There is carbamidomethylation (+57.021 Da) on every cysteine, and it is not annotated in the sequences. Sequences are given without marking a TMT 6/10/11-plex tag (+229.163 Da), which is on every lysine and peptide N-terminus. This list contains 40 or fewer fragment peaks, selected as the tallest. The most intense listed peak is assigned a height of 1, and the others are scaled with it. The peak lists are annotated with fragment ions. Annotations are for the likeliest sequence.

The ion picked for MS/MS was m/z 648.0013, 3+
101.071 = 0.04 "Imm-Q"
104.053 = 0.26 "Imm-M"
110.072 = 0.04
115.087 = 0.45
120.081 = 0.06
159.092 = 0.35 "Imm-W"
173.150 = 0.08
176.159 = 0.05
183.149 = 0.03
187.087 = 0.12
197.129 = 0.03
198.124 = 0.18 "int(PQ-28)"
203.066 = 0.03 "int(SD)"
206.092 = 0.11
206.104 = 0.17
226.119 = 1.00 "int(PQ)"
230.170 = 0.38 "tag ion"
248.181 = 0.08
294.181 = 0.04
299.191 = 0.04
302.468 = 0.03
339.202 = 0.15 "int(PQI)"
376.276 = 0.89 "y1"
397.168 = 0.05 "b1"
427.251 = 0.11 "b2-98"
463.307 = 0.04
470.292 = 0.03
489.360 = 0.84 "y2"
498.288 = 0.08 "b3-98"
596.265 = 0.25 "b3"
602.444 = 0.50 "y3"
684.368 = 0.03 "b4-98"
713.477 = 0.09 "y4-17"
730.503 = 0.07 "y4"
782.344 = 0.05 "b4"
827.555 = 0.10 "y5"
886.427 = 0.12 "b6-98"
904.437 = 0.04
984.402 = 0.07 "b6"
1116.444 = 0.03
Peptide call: S[Phospho]QAWSDMPQIIK
Match confidence: 99%
Formula: C78[13C]8H139N18[15N]2O26PS
Measured neutral mass: 1940.982 Da

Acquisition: In terms of species, the sample is from Homo sapiens. Experimental condition: strain: MCF-7; material: cells; mixed conditions: estrogen; estrogen plus rapamycin. MS/MS acquired on Q Exactive.